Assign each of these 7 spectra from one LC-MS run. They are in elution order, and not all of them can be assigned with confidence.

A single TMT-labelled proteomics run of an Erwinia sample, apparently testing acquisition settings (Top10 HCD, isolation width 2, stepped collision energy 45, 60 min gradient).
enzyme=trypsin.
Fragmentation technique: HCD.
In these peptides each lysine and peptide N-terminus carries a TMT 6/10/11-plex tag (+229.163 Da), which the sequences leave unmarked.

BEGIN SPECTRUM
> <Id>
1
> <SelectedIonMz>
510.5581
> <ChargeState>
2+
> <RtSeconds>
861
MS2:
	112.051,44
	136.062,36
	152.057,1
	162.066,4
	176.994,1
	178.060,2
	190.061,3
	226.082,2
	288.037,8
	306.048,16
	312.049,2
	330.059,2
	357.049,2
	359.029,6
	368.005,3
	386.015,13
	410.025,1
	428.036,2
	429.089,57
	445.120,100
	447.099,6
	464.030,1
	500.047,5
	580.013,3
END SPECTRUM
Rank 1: unidentified

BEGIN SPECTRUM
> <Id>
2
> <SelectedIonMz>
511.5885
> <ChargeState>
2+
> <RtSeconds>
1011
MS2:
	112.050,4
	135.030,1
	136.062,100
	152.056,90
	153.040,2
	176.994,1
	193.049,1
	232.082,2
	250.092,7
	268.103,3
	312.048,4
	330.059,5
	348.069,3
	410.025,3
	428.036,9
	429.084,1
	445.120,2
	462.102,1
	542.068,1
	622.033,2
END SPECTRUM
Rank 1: unknown

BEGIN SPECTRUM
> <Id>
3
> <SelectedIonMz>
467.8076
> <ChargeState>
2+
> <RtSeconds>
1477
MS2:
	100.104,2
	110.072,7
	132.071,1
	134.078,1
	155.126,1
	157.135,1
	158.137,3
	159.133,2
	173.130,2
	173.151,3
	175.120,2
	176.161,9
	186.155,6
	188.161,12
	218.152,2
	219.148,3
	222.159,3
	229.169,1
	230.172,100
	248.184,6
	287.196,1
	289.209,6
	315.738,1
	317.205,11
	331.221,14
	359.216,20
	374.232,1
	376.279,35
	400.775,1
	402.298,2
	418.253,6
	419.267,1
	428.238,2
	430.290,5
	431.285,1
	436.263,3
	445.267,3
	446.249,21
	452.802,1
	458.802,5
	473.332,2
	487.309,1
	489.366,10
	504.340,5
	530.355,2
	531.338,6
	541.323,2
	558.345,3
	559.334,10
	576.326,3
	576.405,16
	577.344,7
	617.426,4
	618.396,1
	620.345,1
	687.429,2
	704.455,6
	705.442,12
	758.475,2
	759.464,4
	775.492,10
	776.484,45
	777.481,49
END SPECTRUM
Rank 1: no reliable match

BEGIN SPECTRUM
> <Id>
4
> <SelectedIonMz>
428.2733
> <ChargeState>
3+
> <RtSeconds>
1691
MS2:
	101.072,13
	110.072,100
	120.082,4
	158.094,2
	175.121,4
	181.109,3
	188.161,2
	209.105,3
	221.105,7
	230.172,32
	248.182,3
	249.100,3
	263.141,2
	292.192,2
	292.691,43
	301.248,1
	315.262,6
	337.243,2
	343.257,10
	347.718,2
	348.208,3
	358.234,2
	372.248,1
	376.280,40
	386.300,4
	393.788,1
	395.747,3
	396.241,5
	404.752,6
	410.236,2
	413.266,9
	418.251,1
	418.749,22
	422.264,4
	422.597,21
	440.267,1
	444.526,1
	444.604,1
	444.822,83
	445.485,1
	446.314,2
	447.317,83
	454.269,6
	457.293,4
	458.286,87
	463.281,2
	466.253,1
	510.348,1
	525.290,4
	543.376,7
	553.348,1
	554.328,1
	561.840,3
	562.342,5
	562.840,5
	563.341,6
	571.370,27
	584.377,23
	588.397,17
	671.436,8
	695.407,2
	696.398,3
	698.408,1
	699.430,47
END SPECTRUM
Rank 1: LDLQHAK - 0.90
Fragment assignments: 101.07 -> imm. Q, 110.07 -> imm. H, 181.11 -> HA-CO internal, 209.11 -> HA internal, 230.17 -> whole tag, 292.69 -> y3²⁺, 315.26 -> a1, 343.26 -> b1, 348.21 -> y4-NH3²⁺, 376.28 -> y1, 404.75 -> y5-NH3²⁺, 410.24 -> b5-NH3²⁺, 413.27 -> y5²⁺, 418.75 -> b5²⁺, 422.26 -> precursor-H2O³⁺, 422.60 -> precursor-NH3³⁺, 447.32 -> y2, 454.27 -> b6²⁺, 458.29 -> b2, 543.38 -> a3, 571.37 -> b3, 584.38 -> y3, 671.44 -> a4, 695.41 -> y4-NH3, 699.43 -> b4

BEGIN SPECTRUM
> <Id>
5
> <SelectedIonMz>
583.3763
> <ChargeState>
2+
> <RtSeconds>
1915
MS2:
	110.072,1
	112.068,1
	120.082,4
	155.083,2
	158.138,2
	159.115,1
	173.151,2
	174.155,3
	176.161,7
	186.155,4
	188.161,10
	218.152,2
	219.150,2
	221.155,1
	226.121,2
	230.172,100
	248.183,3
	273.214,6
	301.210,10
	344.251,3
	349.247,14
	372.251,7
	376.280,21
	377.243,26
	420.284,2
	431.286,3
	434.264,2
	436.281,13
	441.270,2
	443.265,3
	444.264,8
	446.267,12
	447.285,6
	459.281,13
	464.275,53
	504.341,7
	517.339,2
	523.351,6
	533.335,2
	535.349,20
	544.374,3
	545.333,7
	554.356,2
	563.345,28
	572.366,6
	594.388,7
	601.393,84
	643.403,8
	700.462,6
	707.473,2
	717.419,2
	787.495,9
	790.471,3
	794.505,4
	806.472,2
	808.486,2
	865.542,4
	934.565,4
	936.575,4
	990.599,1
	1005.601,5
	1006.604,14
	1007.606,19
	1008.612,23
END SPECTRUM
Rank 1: no peptide assigned

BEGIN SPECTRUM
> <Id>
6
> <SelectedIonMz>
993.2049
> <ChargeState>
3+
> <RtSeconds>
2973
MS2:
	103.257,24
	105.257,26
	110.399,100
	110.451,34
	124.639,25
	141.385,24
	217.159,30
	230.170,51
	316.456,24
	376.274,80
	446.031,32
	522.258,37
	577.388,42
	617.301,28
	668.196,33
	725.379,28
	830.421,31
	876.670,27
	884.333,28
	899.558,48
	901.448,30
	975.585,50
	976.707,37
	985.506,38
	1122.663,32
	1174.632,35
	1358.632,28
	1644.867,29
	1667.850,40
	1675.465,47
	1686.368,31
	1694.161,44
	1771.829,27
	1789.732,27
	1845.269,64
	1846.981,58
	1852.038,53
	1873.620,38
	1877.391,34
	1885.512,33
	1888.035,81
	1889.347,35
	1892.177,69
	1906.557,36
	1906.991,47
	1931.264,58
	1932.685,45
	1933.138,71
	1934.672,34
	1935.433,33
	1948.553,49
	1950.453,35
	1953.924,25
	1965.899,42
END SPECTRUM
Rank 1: unknown

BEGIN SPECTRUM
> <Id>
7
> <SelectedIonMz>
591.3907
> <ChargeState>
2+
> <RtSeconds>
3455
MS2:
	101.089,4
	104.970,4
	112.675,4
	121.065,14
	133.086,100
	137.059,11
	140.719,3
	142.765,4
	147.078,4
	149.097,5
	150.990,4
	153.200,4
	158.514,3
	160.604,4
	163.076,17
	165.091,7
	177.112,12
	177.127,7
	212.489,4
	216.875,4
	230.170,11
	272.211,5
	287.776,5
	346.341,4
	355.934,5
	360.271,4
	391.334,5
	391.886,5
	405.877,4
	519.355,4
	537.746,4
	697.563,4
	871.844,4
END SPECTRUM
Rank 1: no peptide assigned